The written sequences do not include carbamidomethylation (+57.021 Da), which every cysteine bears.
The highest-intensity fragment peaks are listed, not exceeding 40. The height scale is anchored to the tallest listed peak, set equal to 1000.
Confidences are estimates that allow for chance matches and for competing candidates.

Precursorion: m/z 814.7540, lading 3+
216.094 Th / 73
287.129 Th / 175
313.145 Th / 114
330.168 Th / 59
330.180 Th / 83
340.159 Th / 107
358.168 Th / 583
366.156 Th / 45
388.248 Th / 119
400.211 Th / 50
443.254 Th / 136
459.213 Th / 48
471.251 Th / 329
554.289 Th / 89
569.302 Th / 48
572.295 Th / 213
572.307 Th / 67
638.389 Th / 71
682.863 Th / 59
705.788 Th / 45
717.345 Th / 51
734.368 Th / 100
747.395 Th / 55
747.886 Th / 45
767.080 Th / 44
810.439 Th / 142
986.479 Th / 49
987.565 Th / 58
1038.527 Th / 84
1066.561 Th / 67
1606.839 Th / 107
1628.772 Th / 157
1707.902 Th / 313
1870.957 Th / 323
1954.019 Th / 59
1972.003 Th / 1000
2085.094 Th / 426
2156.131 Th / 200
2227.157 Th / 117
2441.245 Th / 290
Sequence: SGAAAITYTIENLAQQGDHIVAAK [99%]
Theoretical neutral mass: 2441.2551 Da
Intensity explained: 74%
Bond coverage: 14 of 23
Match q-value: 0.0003
Observed mass: 2441.240 Da
Termini: one end was not made by the enzyme
Identified fragments: 388.248 -> y4+, 638.389 -> y6+, 810.439 -> y8+, 1066.561 -> y10+, 569.302 -> y11++, 682.863 -> y13++, 747.395 -> y14++, 1606.839 -> y15+, 1707.902 -> y16+, 1870.957 -> y17+, 1972.003 -> y18+, 2085.094 -> y19+, 2156.131 -> y20+, 2227.157 -> y21+, 216.094 -> b3+, 287.129 -> b4+, 358.168 -> b5+, 471.251 -> b6+, 572.307 -> b7+, 1954.019 -> y18-H2O+, 340.159 -> b5-H2O+, 554.289 -> b7-H2O+, 717.345 -> b8-H2O+

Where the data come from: Protein cleavage by trypsin.